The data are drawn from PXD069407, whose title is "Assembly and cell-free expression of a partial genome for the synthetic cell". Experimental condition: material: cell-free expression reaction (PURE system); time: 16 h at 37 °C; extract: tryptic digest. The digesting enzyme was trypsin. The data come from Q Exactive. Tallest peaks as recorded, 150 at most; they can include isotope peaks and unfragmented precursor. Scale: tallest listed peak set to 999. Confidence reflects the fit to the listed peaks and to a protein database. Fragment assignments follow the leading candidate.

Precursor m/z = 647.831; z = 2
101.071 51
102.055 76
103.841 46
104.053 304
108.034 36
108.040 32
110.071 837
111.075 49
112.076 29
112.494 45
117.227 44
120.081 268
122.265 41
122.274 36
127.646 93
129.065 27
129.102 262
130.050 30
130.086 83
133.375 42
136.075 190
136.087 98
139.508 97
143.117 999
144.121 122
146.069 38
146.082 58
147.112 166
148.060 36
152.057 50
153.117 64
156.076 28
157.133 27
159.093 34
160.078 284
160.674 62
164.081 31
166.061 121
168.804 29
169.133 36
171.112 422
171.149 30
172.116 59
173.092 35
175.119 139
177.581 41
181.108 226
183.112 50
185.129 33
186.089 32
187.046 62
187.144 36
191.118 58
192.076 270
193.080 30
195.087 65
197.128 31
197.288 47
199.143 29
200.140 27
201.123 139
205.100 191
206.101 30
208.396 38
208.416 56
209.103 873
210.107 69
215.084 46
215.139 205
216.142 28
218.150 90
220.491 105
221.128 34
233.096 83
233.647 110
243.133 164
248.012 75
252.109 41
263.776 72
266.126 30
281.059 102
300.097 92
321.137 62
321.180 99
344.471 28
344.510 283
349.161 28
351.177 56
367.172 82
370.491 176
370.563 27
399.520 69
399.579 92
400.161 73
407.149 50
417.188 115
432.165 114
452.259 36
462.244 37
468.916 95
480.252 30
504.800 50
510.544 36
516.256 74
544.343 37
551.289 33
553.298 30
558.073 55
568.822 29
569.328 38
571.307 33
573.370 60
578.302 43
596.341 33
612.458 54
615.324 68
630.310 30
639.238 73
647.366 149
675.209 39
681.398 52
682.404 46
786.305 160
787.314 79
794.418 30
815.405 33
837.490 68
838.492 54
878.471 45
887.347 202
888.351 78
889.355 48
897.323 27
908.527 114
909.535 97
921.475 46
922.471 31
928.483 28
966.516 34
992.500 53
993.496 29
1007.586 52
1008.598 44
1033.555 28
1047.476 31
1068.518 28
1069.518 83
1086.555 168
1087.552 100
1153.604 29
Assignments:
417.188: y3 +NHF
516.256: y4 +V
615.324: y5 +V
815.405: y7 +AE
928.483: y8 +I
1086.555: y10 +GT
209.103: b2 +AH
266.126: b3 +G
367.172: b4 +T
480.252: b5 +I
551.289: b6 +A
878.471: b9 +EVV
400.161: y3-NH3
349.161: b4-H2O
462.244: b5-H2O
181.108: a2
452.259: a5
351.177: int(VNH)
102.055: imm. E
110.071: imm. H
120.081: imm. F
111.075: imm. H iso1
210.107: b2 iso1
1087.552: y10 iso1
Peptide call: AHGTIAEVVNHF (0.99)
Modifications: none
Molecular formula: C58H87N17O17
Share of listed intensity explained: 25%
Bond coverage: 8 of 11
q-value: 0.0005
Protein match: 1-acyl-sn-glycerol-3-phosphate acyltransferase (plsC, P26647)
Location: 124-135
Measured neutral mass: 1293.647 Da
Residues whose order the peaks leave open: A1-H2, N10-F12